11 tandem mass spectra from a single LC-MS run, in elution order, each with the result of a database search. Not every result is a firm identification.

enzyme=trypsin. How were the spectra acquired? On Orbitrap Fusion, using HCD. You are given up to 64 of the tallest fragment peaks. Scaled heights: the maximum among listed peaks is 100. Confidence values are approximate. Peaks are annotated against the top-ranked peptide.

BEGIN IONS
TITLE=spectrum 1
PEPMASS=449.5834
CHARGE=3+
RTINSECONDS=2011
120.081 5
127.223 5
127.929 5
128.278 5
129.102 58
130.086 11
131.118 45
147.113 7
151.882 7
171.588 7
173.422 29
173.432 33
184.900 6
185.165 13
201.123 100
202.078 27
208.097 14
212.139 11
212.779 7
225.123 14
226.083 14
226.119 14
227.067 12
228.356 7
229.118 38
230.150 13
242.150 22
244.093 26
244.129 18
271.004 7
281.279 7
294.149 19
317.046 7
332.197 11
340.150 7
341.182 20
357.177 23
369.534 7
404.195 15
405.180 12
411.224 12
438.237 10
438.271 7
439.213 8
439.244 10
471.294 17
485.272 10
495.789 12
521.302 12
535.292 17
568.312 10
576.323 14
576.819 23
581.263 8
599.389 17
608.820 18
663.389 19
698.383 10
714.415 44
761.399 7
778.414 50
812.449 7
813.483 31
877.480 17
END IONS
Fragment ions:
147.113,y1
294.149,y2
535.292,y4
663.389,y5
332.197,y5(2+)
778.414,y6
877.480,y7
439.244,y7(2+)
495.789,y8(2+)
242.150,b2
357.177,b3
812.449,b7
129.102,y1-H2O
130.086,y1-NH3
230.150,y2-CH4SO
404.195,y3-H2O
405.180,y3-NH3
471.294,y4-CH4SO
599.389,y5-CH4SO
714.415,y6-CH4SO
813.483,y7-CH4SO
608.820,y10-NH3(2+)
225.123,b2-NH3
340.150,b3-NH3
485.272,int. DKLQ
Peptide call: LQDLVDKLQM[+15.9949]K (firm)
Cleavages seen: 8 of 10
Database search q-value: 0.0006
Residues whose order the peaks leave open: L1-Q2, L8-Q9

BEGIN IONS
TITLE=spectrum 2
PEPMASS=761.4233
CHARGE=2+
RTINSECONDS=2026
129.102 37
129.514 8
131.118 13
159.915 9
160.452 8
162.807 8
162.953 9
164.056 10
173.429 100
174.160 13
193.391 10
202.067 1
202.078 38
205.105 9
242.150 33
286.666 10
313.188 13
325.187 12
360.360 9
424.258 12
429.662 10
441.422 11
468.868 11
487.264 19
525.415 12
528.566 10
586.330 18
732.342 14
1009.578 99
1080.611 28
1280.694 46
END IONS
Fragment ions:
487.264,y5
586.330,y6
1009.578,y10
1080.611,y11
1280.694,y13
242.150,b2
313.188,b3
325.187,int. PNI
424.258,int. PNIV
Peptide call: LQAEAPNIVVGTPGR (good)
Cleavages seen: 6 of 14
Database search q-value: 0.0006
Residues whose order the peaks leave open: L1-Q2, P6-V9, G11-R15

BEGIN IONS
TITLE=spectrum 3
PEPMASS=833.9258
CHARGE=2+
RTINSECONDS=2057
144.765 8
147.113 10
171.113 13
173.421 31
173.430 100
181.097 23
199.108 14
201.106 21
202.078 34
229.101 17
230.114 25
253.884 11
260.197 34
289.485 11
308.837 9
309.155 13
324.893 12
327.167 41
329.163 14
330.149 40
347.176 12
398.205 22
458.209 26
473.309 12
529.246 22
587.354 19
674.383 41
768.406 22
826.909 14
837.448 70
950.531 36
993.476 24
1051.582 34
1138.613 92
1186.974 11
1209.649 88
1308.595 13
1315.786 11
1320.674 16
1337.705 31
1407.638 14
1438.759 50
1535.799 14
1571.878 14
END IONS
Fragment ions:
147.113,y1
260.197,y2
473.309,y4
587.354,y5
674.383,y6
837.448,y7
950.531,y8
1051.582,y9
1138.613,y10
1209.649,y11
1337.705,y12
1438.759,y13
1535.799,y14
768.406,y14(2+)
229.101,b2
330.149,b3
458.209,b4
529.246,b5
993.476,b9
1308.595,b12
1320.674,y12-NH3
201.106,a2
171.113,int. PT-CO
181.097,int. PT-H2O
199.108,int. PT
230.114,int. TQ
309.155,int. PTQ-H2O
327.167,int. PTQ
398.205,int. PTQA
Peptide call: MPTQASTLYSNNVLK (firm)
Cleavages seen: 14 of 14
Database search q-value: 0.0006
Residues whose order the peaks leave open: none

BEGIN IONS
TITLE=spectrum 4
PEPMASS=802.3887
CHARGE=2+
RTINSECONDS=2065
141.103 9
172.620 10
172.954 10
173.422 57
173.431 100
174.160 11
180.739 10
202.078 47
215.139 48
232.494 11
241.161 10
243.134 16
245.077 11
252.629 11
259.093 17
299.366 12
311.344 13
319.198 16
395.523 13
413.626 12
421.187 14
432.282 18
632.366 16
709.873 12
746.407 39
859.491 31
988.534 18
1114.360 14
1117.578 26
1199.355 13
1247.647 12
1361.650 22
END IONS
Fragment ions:
319.198,y3
432.282,y4
632.366,y6
746.407,y7
859.491,y8
988.534,y9
1117.578,y10
1361.650,y12
243.134,b2
215.139,a2
Peptide call: LEDEEELNAELTAK (tentative); alternatively LEDEEEINAELTAK (tentative)

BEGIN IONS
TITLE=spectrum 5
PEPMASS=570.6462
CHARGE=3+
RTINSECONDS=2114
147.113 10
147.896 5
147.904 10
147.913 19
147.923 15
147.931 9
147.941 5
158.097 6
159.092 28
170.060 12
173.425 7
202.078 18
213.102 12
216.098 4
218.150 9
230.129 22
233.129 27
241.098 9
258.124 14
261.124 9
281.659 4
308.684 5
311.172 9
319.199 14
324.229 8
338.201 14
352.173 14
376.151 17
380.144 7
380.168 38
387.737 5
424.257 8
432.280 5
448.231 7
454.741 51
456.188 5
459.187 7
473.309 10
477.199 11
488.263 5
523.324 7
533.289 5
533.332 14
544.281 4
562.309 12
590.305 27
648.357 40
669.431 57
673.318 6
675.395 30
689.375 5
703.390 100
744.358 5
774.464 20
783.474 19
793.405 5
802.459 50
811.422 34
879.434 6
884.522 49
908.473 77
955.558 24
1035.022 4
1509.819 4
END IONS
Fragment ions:
147.113,y1
218.150,y2
319.199,y3
432.280,y4
533.332,y5
648.357,y6
811.422,y7
908.473,y8
454.741,y8(2+)
380.168,b5
590.305,b7
703.390,b8
802.459,b9
793.405,y7-H2O
352.173,a5
562.309,a7
675.395,a8
774.464,a9
233.129,int. PY-CO
261.124,int. PY
324.229,int. PLL
376.151,int. PYD
380.144,int. YDT
477.199,int. PYDT
Peptide call: GGGAHPLLVPYDTLTAK (firm)
Cleavages seen: 11 of 16
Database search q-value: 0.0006
Residues whose order the peaks leave open: G1-H5, P6-L7

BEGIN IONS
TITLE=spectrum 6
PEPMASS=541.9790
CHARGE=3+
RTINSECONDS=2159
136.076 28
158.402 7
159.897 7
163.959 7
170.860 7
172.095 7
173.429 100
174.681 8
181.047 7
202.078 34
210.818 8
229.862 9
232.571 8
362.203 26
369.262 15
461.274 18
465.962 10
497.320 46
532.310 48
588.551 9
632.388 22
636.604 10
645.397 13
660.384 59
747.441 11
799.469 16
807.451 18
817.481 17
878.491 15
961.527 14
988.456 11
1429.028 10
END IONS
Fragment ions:
362.203,y4
461.274,y5
532.310,y6
645.397,y7
817.481,y9
369.262,b3
497.320,b4
660.384,b5
807.451,b6
878.491,b7
799.469,y9-H2O
961.527,b8-H2O
632.388,a5
136.076,immonium Y
Peptide call: RVIQYFATIAVSGAK (firm)
Cleavages seen: 9 of 14
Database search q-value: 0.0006
Residues whose order the peaks leave open: R1-I3, S12-K15

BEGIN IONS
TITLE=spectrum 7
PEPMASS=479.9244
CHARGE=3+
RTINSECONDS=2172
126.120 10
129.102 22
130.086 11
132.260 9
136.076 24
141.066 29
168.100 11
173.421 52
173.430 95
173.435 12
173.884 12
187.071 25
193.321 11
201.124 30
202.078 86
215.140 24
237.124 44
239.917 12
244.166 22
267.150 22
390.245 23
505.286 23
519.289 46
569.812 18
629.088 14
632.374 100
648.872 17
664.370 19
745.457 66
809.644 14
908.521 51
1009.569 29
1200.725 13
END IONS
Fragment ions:
390.245,y3
519.289,y4
632.374,y5
745.457,y6
908.521,y7
1009.569,y8
505.286,y8(2+)
569.812,y9(2+)
187.071,b2
136.076,immonium Y
Peptide call: ADIETYLLEKSR (firm)
Cleavages seen: 8 of 11
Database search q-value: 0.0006
Residues whose order the peaks leave open: A1-D2, K10-R12

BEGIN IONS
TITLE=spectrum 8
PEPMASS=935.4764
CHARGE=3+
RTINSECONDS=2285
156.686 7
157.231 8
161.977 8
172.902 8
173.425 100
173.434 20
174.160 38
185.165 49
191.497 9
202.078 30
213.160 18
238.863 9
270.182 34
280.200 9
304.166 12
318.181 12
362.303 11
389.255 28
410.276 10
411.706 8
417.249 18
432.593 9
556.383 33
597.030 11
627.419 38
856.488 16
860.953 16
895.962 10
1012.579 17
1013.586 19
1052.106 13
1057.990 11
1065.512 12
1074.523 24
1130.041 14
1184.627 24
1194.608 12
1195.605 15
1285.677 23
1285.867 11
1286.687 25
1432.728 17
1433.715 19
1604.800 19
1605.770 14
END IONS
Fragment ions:
556.383,y5
627.419,y6
856.488,y8
1012.579,y10
1184.627,y12
1285.677,y13
1604.800,y16
213.160,b2
270.182,b3
417.249,b4
1065.512,y21-NH3(2+)
185.165,a2
389.255,a4
304.166,int. VGF
318.181,int. GFL
410.276,int. PALK
1013.586,y10+i
1286.687,y13+i
Peptide call: IVGFLQGQDEITAM[+15.9949]TGDGVNDAPALKK (good)
Cleavages seen: 10 of 26
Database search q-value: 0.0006
Residues whose order the peaks leave open: I1-V2, L5-I11, T12-M14, G16-D17, G18-V19, N20-D21, P23-K27

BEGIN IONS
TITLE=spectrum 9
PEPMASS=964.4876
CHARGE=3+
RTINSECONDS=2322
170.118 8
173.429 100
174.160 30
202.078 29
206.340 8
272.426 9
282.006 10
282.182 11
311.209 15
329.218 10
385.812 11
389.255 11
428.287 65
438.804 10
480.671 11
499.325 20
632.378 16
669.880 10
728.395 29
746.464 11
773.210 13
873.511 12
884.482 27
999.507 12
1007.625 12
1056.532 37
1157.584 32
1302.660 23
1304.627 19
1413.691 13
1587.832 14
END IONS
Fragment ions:
499.325,y5
728.395,y7
884.482,y9
999.507,y10
1056.532,y11
1157.584,y12
1304.627,y13
329.218,b3
428.287,b4
632.378,b6
873.511,b8
1302.660,b12
1587.832,b15
311.209,b3-H2O
282.182,int. PAL
Peptide call: SKIVGFLQGQDEITAM[+15.9949]TGDGVNDAPALK (good)
Cleavages seen: 12 of 27
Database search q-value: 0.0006
Residues whose order the peaks leave open: S1-I3, G5-F6, L7-Q8, G9-E12, I13-A15, G20-V21, N22-D23, A24-K28

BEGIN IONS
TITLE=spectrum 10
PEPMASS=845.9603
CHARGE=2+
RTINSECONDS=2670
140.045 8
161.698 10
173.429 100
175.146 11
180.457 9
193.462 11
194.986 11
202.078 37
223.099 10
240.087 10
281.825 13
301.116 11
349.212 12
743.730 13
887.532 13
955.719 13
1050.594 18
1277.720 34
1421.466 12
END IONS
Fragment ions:
887.532,y9
1050.594,y10
1277.720,y13
301.116,b3
Peptide call: NEGLGGIYTGLSAGLLR (good)
Cleavages seen: 4 of 16
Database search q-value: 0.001
Residues whose order the peaks leave open: N1-G3, G5-I7, T9-R17

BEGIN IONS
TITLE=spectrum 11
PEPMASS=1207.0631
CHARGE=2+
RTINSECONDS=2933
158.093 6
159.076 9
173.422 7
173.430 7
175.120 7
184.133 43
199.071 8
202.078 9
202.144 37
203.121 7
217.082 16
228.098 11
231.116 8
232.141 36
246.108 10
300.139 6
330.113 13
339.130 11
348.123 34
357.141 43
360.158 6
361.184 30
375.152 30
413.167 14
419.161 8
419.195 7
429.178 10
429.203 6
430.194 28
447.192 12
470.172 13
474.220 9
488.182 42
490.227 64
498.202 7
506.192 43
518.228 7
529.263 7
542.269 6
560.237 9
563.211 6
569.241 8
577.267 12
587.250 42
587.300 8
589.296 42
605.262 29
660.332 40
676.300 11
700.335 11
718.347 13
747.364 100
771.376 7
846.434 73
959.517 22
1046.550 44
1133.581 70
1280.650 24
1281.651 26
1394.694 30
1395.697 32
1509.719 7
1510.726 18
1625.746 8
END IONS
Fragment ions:
175.120,y1
232.141,y2
361.184,y3
490.227,y4
589.296,y5
660.332,y6
747.364,y7
846.434,y8
959.517,y9
1046.550,y10
1133.581,y11
1280.650,y12
1394.694,y13
1509.719,y14
159.076,b2
246.108,b3
375.152,b4
506.192,b5
605.262,b6
718.347,b7
158.093,y1-NH3
228.098,b3-H2O
357.141,b4-H2O
488.182,b5-H2O
587.250,b6-H2O
700.335,b7-H2O
771.376,b8-H2O
577.267,a6
199.071,int. SE-H2O
203.121,int. MV-CO
217.082,int. SE
231.116,int. MV
330.113,int. SEM-H2O
348.123,int. SEM
360.158,int. EMV
419.161,int. ASEM
447.192,int. SEMV
1281.651,y12+i
1395.697,y13+i
Peptide call: SASEMVLADDNFSSIVSAVEEGR (firm)
Cleavages seen: 20 of 22
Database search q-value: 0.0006
Residues whose order the peaks leave open: S1-A2, A8-D9